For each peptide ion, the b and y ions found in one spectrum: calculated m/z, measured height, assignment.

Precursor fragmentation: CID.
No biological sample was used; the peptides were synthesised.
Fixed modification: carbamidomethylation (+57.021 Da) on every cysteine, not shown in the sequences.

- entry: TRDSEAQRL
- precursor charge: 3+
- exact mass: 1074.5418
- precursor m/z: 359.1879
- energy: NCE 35
#Ion m/z,rel. int. (%),Annotation
129.5817,2,b2²⁺
132.1019,3,y1
208.6344,8,y3²⁺
230.6112,3,b4²⁺
244.1530,57,y4²⁺
258.1561,7,b2
288.2030,15,y2
295.1324,100,b5²⁺
308.6743,2,y5²⁺
330.6510,72,b6²⁺
373.1830,4,b3
394.6803,12,b7²⁺
409.7038,2,y7²⁺
416.2616,99,y3
460.2150,11,b4
472.7309,26,b8²⁺
487.2987,98,y4
589.2576,32,b5
660.2947,4,b6
END

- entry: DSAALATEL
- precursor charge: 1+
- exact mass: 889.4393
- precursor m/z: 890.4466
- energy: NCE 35
#Ion m/z,rel. int. (%),Annotation
345.1405,1,b4
458.2245,9,b5
529.2617,22,b6
546.3134,7,y5
617.3505,3,y6
630.3093,28,b7
688.3876,4,y7
759.3519,100,b8
775.4196,4,y8
END

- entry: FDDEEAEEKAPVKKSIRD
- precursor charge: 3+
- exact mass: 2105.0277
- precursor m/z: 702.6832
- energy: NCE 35
#Ion m/z,rel. int. (%),Annotation
263.1026,8,b2
373.7296,9,y6²⁺
378.1296,8,b3
471.7902,14,y8²⁺
490.2620,16,y4
507.1722,30,b4
547.2197,4,b9²⁺
571.3562,32,y10²⁺
582.7382,1,b10²⁺
618.3569,26,y5
631.2646,5,b11²⁺
636.2148,25,b5
680.7988,6,b12²⁺
735.9174,60,y13²⁺
744.8463,2,b13²⁺
746.4519,11,y6
800.4387,49,y14²⁺
808.8937,5,b14²⁺
836.2945,4,b7
845.5203,5,y7
864.9600,51,y15²⁺
922.4734,100,y16²⁺
942.5731,20,y8
965.3370,5,b8
979.9869,2,y17²⁺
987.0024,2,b17²⁺
1013.6102,8,y9
1093.4320,2,b9
1141.7052,1,y10
1164.4691,6,b10
1360.5903,2,b12
END

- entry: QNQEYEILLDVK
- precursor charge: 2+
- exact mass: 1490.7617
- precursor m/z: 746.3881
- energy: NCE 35
#Ion m/z,rel. int. (%),Annotation
243.1088,6,b2
246.1812,22,y2
361.2082,62,y3
371.1674,4,b3
415.2551,2,y7²⁺
474.2922,71,y4
496.7868,2,y8²⁺
500.2100,7,b4
561.3080,5,y9²⁺
587.3763,100,y5
625.3373,8,y10²⁺
663.2733,8,b5
682.3588,11,y11²⁺
700.4603,49,y6
792.3159,9,b6
829.5029,69,y7
905.4000,18,b7
992.5663,75,y8
1018.4840,13,b8
1121.6089,38,y9
1131.5681,16,b9
1246.5950,17,b10
1249.6675,27,y10
1345.6635,8,b11
1363.7103,3,y11
END

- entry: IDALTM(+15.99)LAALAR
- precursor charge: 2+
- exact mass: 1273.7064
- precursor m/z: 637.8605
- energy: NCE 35
#Ion m/z,rel. int. (%),Annotation
229.1183,12,b2
246.1561,25,y2
300.1554,26,b3
359.2401,31,y3
381.2206,1,y7²⁺
413.2395,12,b4
430.2773,58,y4
431.7444,17,y8²⁺
488.2864,7,y9²⁺
501.3144,47,y5
514.2871,5,b5
523.8050,19,y10²⁺
581.3184,6,y11²⁺
614.3984,30,y6
661.3225,9,b6
761.4338,37,y7
774.4066,15,b7
845.4437,27,b8
862.4815,100,y8
916.4808,24,b9
975.5656,18,y9
1029.5649,28,b10
1046.6027,17,y10
1100.6021,14,b11
1161.6296,4,y11
END

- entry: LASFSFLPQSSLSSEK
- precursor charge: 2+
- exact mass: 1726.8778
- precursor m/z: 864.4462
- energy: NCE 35
#Ion m/z,rel. int. (%),Annotation
450.2195,3,y4
563.3035,2,y5
650.3356,2,y6
653.3293,6,b6
728.8696,2,y13²⁺
737.3676,4,y7
766.4134,12,b7
772.3856,4,y14²⁺
962.4789,100,y9
991.5247,1,b9
1075.5630,26,y10
1222.6313,12,y11
1309.6635,9,y12
END

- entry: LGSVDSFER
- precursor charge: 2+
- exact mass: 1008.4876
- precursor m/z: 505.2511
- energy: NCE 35
#Ion m/z,rel. int. (%),Annotation
171.1128,8,b2
175.1190,6,y1
258.1448,11,b3
304.1616,6,y2
357.2133,8,b4
420.1983,14,y7²⁺
448.7090,3,y8²⁺
451.2299,19,y3
472.2402,19,b5
538.2620,36,y4
653.2889,100,y5
752.3574,22,y6
839.3893,42,y7
896.4108,25,y8
END

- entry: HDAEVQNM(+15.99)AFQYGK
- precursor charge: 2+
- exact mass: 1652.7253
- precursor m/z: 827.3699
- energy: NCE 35
#Ion m/z,rel. int. (%),Annotation
253.0931,43,b2
324.1302,18,b3
367.1976,55,y3
453.1729,58,b4
471.1927,8,b8²⁺
495.2562,38,y4
506.7113,8,b9²⁺
551.7529,8,y9²⁺
552.2413,80,b5
580.2455,8,b10²⁺
601.2872,2,y10²⁺
642.3246,55,y5
644.2748,8,b11²⁺
680.2998,58,b6
701.3270,5,y12²⁺
713.3617,45,y6
725.8065,18,b12²⁺
754.3171,12,b13²⁺
758.8405,5,y13²⁺
794.3428,30,b7
860.3971,22,y7
941.3782,27,b8
974.4400,70,y8
1012.4153,43,b9
1102.4987,95,y9
1159.4836,65,b10
1201.5670,80,y10
1287.5422,75,b11
1330.6096,40,y11
1401.6467,100,y12
1450.6056,48,b12
1507.6271,15,b13
1516.6737,32,y13
END

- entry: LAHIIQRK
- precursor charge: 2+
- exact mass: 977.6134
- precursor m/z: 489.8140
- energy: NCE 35
#Ion m/z,rel. int. (%),Annotation
147.1128,2,y1
185.1284,1,b2
303.2139,4,y2
322.1874,30,b3
397.7534,100,y6²⁺
416.7612,15,b7²⁺
431.2725,11,y3
433.2720,17,y7²⁺
435.2714,15,b4
544.3566,40,y4
548.3555,6,b5
657.4406,27,y5
676.4141,2,b6
794.4995,3,y6
832.5152,3,b7
END

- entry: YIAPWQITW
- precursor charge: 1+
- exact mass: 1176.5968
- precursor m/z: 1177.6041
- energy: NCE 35
#Ion m/z,rel. int. (%),Annotation
547.2875,3,y4
631.3239,3,b5
733.3668,1,y5
759.3824,22,b6
830.4196,100,y6
872.4665,69,b7
901.4567,52,y7
973.5142,37,b8
END